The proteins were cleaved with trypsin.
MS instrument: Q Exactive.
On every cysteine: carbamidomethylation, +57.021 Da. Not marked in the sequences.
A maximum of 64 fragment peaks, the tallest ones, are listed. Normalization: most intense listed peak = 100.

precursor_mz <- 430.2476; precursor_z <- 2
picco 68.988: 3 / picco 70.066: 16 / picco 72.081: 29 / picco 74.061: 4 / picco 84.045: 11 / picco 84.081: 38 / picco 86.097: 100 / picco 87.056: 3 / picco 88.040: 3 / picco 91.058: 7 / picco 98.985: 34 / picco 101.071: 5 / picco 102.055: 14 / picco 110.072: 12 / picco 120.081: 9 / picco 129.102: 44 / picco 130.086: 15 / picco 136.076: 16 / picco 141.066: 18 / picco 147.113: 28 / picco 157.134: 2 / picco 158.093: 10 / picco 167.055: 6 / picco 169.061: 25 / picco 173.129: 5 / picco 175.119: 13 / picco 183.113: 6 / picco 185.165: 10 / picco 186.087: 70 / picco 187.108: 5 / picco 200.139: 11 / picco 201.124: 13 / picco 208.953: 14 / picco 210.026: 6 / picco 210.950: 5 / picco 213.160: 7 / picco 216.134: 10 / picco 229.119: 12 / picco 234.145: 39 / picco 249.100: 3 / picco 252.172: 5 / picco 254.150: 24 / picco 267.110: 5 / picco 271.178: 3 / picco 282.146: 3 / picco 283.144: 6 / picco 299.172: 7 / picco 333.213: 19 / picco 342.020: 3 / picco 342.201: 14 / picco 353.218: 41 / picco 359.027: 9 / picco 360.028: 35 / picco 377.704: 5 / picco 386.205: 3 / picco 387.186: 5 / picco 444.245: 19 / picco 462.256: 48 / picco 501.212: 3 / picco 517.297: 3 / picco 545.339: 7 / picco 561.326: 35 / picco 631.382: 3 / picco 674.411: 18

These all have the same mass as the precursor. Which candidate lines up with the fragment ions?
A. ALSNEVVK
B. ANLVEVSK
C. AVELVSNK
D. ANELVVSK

B. Per candidate, the matched b and y ions number 2 for A, 8 for B, 1 for C and 5 for D.

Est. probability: 99%
Peak identities:
y1 147.11
y2 234.15
y3 333.21
y4 462.26
y5 561.33
y6 674.41
b2 186.09
b3 299.17
y1-H2O 129.10
y1-NH3 130.09
y2-H2O 216.13
y4-H2O 444.25
b2-NH3 169.06
b3-NH3 282.15
a2 158.09
a3 271.18
int(LV-CO) 185.17
int(VS) 187.11
int(VE-CO) 201.12
int(LV) 213.16
int(VE) 229.12
int(LVE) 342.20
imm(V) 72.08
imm(E-H2O) 84.05
imm(K-NH3) 84.08
imm(L/I) 86.10
imm(N) 87.06
imm(E) 102.06